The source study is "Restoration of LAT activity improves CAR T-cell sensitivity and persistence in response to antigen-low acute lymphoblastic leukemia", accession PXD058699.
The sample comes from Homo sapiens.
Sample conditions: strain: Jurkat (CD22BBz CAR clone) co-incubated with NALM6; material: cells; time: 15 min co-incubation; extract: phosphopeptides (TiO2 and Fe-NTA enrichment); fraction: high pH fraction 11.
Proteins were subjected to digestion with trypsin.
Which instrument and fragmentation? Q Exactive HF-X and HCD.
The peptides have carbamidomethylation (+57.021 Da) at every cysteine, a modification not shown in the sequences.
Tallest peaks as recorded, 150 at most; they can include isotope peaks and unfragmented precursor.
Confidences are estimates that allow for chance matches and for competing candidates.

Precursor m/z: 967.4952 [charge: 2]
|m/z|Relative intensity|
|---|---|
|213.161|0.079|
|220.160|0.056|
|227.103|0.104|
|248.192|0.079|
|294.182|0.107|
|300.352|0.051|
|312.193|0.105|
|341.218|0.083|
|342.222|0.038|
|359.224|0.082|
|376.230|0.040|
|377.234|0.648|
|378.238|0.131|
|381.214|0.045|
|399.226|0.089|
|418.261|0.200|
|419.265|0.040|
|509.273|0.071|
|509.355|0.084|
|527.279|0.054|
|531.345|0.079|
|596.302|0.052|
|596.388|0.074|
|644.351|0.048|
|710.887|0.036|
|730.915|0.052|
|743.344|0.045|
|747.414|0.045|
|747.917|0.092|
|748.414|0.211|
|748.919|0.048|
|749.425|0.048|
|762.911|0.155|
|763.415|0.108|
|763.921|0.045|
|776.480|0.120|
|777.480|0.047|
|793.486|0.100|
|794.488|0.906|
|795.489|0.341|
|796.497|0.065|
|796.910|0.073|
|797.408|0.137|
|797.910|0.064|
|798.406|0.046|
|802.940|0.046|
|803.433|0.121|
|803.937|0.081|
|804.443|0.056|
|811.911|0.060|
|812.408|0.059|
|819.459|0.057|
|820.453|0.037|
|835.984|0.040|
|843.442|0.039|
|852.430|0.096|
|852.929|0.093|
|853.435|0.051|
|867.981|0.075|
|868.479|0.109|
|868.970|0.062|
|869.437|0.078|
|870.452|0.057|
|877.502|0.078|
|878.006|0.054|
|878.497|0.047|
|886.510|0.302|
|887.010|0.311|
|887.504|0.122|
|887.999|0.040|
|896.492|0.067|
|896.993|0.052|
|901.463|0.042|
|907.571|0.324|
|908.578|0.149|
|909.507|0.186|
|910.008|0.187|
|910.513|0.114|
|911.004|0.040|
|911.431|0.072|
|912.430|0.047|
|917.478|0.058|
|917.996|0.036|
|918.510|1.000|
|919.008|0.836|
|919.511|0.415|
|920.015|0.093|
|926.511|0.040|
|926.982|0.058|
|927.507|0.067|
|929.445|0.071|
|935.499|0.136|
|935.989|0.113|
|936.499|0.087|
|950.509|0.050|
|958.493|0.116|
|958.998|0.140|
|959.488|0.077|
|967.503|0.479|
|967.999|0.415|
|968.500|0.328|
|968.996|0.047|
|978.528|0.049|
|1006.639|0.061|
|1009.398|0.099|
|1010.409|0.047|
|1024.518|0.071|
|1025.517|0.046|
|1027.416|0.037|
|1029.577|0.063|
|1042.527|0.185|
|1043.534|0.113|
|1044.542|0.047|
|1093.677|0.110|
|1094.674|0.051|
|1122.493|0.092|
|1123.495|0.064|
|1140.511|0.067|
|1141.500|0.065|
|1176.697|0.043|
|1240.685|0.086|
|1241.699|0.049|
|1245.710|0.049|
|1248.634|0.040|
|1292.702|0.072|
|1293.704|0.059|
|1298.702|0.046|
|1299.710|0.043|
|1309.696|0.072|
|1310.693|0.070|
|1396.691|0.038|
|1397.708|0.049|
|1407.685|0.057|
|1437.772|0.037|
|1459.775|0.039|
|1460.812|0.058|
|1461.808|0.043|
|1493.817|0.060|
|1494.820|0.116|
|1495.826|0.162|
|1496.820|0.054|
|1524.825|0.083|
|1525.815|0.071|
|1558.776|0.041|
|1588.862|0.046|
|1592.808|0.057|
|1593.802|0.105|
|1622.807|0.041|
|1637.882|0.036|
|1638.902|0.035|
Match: TPLSQS[Phospho]M[Oxidation]SVLPTSK[Label:2H(4)]PEK[Label:2H(4)] [fairly high, 95%]
PTMs: phosphorylation on S6, oxidation on M7, a SILAC label on K14 and a SILAC label on K17
Intensity explained: 54%
From protein: Rab11 family-interacting protein 1 (RAB11FIP1, Q6WKZ4)
Location: 229-245
Species: Homo sapiens
Precursor neutral mass: 1932.976 Da
Order taken from the database: T1-L3, P11-T12, P15-K17
Assignments:
m/z 213.161: int VL
m/z 220.160: int SK[Label:2H(4)]
m/z 227.103: int PE
m/z 294.182: b(3)-H2O
m/z 312.193: b(3)
m/z 359.224: y(3)-H2O
m/z 377.234: y(3)
m/z 378.238: y(3) M+1
m/z 381.214: b(4)-H2O
m/z 399.226: b(4)
m/z 418.261: int PTSK[Label:2H(4)]
m/z 419.265: int PTSK[Label:2H(4)] M+1
m/z 509.273: b(5)-H2O
m/z 509.355: y(4)
m/z 527.279: b(5)
m/z 596.302: b(6)-H3PO4
m/z 596.388: y(5)
m/z 743.344: b(7)-H3PO4
m/z 762.911: y(14)-H3PO4^2+
m/z 763.415: y(14)-H3PO4^2+ M+1
m/z 763.921: y(14)-H3PO4^2+ M+2
m/z 776.480: y(7)-H2O
m/z 777.480: y(7)-H2O M+1
m/z 794.488: y(7)
m/z 795.489: y(7) M+1
m/z 796.497: y(7) M+2
m/z 811.911: y(14)^2+
m/z 812.408: y(14)^2+ M+1
m/z 819.459: y(15)-H3PO4^2+
m/z 843.442: b(16)-H3PO4^2+
m/z 867.981: y(16)-H3PO4^2+
m/z 868.479: y(16)-H3PO4^2+ M+1
m/z 907.571: y(8)
m/z 908.578: y(8) M+1
m/z 918.510: p-H3PO4^2+
m/z 919.008: p-H3PO4^2+ M+1
m/z 919.511: p-H3PO4^2+ M+2
m/z 920.015: p-H3PO4^2+ M+3
m/z 929.445: b(9)-H3PO4
m/z 935.499: p-CH4SO^2+
m/z 958.493: p-H2O^2+
m/z 958.998: p-H2O^2+ M+1
m/z 1006.639: y(9)
m/z 1009.398: b(9)-H2O
m/z 1010.409: b(9)-H2O M+1
m/z 1027.416: b(9)
m/z 1042.527: b(10)-H3PO4
m/z 1043.534: b(10)-H3PO4 M+1
m/z 1044.542: b(10)-H3PO4 M+2
m/z 1093.677: y(10)
m/z 1094.674: y(10) M+1
m/z 1122.493: b(10)-H2O
m/z 1123.495: b(10)-H2O M+1
m/z 1140.511: b(10)
m/z 1240.685: y(11)
m/z 1407.685: y(12)
m/z 1437.772: y(13)-H3PO4
m/z 1459.775: b(14)-H3PO4
m/z 1524.825: y(14)-H3PO4
m/z 1622.807: y(14)
m/z 1637.882: y(15)-H3PO4